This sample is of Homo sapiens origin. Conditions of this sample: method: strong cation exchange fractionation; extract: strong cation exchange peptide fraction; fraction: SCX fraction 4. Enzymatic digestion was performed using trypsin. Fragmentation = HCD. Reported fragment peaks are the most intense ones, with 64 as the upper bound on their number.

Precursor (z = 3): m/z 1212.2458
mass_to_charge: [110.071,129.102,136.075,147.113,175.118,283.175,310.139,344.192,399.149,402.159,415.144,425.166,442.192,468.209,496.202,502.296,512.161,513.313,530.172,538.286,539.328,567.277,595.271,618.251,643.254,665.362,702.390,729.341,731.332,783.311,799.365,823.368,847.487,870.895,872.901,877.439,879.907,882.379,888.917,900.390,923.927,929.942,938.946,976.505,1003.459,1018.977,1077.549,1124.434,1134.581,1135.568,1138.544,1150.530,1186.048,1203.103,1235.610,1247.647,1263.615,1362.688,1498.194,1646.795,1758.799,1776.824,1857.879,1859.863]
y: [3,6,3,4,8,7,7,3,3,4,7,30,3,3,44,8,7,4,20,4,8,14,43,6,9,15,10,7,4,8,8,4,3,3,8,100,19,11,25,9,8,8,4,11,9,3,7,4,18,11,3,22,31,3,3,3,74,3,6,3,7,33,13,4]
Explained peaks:
* 147.113 = y1 +K
* 502.296 = y4 +NQL
* 665.362 = y5 +Y
* 877.439 = y7 +PD
* 976.505 = y8 +V
* 1077.549 = y9 +T
* 1134.581 = y10 +G
* 1247.647 = y11 +L
* 1362.688 = y12 +D
* 1776.824 = y16
* 888.917 = y16++
* 1186.048 = y22++
* 1003.459 = b9
* 1150.530 = b10 +F
* 1263.615 = b11 +L
* 1758.799 = b16
* 879.907 = b16++
* 1857.879 = b17 +V
* 129.102 = y1-H2O
* 929.942 = y17-NH3++
* 823.368 = b8-NH3
* 870.895 = b16-H2O++
* 310.139 = internal PPD
* 399.149 = internal PDDA
* 415.144 = internal PSDD
* 425.166 = internal PPDD
* 496.202 = internal PPDDA
* 530.172 = internal PSDDD
* 595.271 = internal PPDDAV
* 618.251 = internal PDYNQ
* 643.254 = internal PSDDDL
* 731.332 = internal PDYNQL
* 110.071 = immonium H
* 136.075 = immonium Y
Proposed peptide: GTNVMVTHYFLPPDDAVPSDDDLGTVPDYNQLK isolated at M+1 (confidence 90%)
Calculated mass: 3632.6981 Da
Bonds covered: 14 of 32
Stretches of unproven order: G1-Y9, P12-A16, P18-D21, P27-D28, N30-L32